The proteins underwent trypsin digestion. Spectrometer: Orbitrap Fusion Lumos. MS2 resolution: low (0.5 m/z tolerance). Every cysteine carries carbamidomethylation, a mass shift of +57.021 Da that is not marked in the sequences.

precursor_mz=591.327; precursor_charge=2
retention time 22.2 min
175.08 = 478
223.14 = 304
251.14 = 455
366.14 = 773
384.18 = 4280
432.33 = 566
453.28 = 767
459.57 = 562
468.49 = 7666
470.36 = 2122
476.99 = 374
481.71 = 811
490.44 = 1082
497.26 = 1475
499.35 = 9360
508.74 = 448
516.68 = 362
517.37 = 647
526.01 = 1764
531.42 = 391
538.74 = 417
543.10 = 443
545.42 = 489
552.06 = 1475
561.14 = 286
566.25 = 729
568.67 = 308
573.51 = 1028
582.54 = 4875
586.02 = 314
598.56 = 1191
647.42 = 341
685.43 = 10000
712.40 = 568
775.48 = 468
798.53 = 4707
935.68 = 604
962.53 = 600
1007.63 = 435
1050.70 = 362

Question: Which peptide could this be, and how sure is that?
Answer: MDHISKPVVR
ID confidence: high, 99%
Other contenders: n/a

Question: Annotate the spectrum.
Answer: 175.08 [y1], 366.14 [b3-H2O], 384.18 [b3], 453.28 [y4-NH3], 468.49 [y8++], 470.36 [y4], 497.26 [b4], 526.01 [y9++], 566.25 [b5-H2O], 582.54 [p-H2O++], 598.56 [y5], 685.43 [y6], 712.40 [b6], 798.53 [y7], 935.68 [y8], 1007.63 [b9], 1050.70 [y9]

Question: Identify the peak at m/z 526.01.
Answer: That peak, m/z 526.01, is y9++: the last 9 residues (DHISKPVVR), charge 2+.

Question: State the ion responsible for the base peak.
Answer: mz=685.43; ion=y6; description=the last 6 residues (SKPVVR), charge 1+

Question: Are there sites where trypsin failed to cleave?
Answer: No, none.

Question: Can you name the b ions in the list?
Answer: b3, b4, b6 and b9.